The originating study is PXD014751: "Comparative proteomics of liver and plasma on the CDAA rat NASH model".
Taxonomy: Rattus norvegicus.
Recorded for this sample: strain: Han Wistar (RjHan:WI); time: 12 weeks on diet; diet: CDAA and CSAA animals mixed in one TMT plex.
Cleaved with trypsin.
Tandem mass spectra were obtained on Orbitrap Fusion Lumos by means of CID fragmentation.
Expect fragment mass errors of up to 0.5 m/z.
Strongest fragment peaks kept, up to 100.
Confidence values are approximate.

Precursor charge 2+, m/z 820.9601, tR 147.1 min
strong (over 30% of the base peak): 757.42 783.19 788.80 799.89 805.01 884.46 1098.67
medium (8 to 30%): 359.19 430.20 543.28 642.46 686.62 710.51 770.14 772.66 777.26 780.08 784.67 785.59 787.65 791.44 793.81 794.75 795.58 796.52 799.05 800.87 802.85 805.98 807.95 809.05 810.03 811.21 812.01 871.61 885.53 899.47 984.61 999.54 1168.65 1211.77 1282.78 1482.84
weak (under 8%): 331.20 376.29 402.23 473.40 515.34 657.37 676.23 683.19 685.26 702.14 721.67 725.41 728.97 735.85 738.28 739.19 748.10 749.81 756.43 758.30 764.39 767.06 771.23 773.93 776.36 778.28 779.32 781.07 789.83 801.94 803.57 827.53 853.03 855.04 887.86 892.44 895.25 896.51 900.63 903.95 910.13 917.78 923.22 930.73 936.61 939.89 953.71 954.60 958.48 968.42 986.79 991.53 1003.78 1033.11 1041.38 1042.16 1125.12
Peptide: (+229.16)-EAIVDGGINPASLR (prob. 99%)
Modified residues: a TMT 6/10/11-plex tag on the N-terminus
Error: -2.4 ppm
Cleavages seen: 7 of 13
From protein: Fatty acid synthase (Fasn, P12785)
Location: 88-101
Peptide ends: one end was not made by the enzyme
Fragment assignments:
a1 331.20
b1 359.19
a2 402.23
b2 430.20
a3 515.34
y5 or b3 543.28
b4 642.46
y6 657.37
b5 757.42
b5 iso1 758.30
b6-H2O 796.52
parent-H2O 2+ 812.01
y8 827.53
b7 871.61
y9 884.46
y9 iso1 885.53
b8 984.61
y10 999.54
y11 or b9 1098.67
y12 1211.77
y13 1282.78